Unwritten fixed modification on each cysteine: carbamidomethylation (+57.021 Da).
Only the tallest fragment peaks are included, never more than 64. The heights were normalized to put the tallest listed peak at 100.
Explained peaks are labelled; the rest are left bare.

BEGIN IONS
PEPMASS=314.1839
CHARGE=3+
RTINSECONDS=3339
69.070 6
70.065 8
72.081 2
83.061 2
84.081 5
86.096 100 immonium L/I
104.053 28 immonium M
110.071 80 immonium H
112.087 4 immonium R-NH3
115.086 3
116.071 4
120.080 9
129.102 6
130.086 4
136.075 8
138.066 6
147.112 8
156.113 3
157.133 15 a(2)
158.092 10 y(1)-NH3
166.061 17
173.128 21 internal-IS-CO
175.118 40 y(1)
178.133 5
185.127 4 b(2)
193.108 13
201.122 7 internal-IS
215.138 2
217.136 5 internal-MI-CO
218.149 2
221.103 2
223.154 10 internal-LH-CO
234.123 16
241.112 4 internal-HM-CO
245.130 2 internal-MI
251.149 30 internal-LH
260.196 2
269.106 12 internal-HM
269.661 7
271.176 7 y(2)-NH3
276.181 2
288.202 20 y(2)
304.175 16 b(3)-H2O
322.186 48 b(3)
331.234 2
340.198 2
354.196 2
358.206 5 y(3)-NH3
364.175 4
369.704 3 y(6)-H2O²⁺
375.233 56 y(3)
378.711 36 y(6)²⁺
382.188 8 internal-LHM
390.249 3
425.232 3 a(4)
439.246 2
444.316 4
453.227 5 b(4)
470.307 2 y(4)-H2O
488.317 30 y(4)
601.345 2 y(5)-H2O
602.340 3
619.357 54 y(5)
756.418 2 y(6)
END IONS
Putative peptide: ALHMISLR
Conf.: high, 99%
Mods: none
Monoisotopic mass: 939.5324 Da
Mass error: -2.7 ppm
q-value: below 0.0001
Protein match: MVP (MEDL_1283, A0A8S3PVS6)
Position in protein: 247-254
Organism: Mytilus edulis

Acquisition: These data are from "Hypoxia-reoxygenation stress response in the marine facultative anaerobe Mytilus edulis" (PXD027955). The specimen is from Mytilus edulis. The sample: material: digestive gland mitochondria; extract: phosphoprotein enrichment; treatment: hypoxia-reoxygenation (10 min anoxia, 15 min reoxygenation). Proteolysis: trypsin. MS used: Q Exactive.